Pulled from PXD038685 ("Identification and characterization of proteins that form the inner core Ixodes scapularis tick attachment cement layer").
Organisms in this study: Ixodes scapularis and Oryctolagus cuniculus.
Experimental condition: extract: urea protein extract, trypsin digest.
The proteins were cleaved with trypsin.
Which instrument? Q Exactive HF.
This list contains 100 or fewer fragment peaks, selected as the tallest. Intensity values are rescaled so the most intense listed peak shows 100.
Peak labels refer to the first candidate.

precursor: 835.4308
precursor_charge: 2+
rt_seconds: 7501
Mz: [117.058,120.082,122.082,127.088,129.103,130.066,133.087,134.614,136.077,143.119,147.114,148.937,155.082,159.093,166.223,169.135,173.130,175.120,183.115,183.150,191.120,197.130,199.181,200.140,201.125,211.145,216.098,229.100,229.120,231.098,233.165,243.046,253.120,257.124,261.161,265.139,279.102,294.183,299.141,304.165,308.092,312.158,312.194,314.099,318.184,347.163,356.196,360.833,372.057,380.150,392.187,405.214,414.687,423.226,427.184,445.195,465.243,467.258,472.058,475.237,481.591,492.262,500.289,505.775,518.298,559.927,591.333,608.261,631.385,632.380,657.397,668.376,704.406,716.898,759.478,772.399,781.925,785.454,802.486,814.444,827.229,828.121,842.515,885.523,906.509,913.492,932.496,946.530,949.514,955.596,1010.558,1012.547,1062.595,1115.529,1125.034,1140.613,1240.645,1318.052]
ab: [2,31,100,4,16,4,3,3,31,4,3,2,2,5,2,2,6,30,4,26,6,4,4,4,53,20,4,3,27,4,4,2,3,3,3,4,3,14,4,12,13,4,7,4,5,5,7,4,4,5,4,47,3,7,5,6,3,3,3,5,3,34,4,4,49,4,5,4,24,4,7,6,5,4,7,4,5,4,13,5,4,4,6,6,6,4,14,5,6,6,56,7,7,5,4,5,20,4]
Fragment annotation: y1 +R (175.120) | y2 +E (304.165) | y3 +T (405.214) | y4 +L (518.298) | y5 +I (631.385) | y6 +K(carb) (802.486) | y7 +M(ox) (949.514) | y8 +L (1062.595) | b2 +DL (229.120) | b4 +TD (445.195) | b5 +Y (608.261) | y4-H2O (500.289) | y6-NH3 (785.454) | y7-CH4SO (885.523) | y7-NH3 (932.496) | b3-H2O (312.158) | b4-H2O (427.184) | a2 (201.125) | int. TDY (380.150) | int. DYL (392.187) | immonium Y (136.077)
Interpretation: DLTDYLM(ox)K(carb)ILTER (90%)
Modified residues: oxidation on M7 and carbamylation on K8; Calculated monoisotopic mass: 1668.8393 Da; Mass error: +4.7 ppm; Bond coverage: 10 of 12; Order not shown by the fragments: D1-L2, T3-D4